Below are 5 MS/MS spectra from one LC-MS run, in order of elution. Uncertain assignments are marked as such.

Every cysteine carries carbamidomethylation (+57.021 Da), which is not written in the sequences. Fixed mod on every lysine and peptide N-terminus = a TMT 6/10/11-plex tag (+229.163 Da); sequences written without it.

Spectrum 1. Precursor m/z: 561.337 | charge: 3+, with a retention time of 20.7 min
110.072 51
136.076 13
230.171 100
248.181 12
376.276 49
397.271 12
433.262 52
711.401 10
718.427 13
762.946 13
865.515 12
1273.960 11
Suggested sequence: YKDVVNEK
Probability: 65%
Competing matches: something else - 35%
Fragment annotation:
  376.28 y1
  718.43 y4
  865.52 b3
  433.26 b3++
  136.08 Imm-Y
  230.17 tag ion

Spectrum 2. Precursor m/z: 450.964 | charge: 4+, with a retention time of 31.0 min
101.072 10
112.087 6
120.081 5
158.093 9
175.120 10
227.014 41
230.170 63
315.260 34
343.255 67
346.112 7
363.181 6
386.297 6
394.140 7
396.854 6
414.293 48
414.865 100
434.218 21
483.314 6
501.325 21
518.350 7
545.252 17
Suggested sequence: none found

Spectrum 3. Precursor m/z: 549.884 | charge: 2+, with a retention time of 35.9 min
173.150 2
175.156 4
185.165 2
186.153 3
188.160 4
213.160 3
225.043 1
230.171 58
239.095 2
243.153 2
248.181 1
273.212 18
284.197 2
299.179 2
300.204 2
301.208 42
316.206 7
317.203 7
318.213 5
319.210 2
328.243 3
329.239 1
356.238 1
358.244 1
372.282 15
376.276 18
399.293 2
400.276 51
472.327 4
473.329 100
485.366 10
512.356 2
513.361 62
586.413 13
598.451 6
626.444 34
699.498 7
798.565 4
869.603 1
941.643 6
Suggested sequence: not identified

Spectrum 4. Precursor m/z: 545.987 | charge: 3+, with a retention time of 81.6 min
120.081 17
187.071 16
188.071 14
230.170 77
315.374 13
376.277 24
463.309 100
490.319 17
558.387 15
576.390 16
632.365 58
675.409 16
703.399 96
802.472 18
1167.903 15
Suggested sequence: none found

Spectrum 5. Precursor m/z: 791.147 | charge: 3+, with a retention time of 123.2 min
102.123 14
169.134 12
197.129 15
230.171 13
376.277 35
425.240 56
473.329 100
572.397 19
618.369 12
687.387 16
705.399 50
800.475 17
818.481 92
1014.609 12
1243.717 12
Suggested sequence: no peptide assigned

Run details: Source organism: Danio rerio. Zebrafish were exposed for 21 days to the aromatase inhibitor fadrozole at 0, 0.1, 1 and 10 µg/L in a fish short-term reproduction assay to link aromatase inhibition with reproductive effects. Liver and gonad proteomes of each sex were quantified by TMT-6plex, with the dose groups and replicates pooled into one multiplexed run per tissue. The sample: material: liver; time: 21 days exposure. Protease used: trypsin. MS/MS acquired on Q Exactive.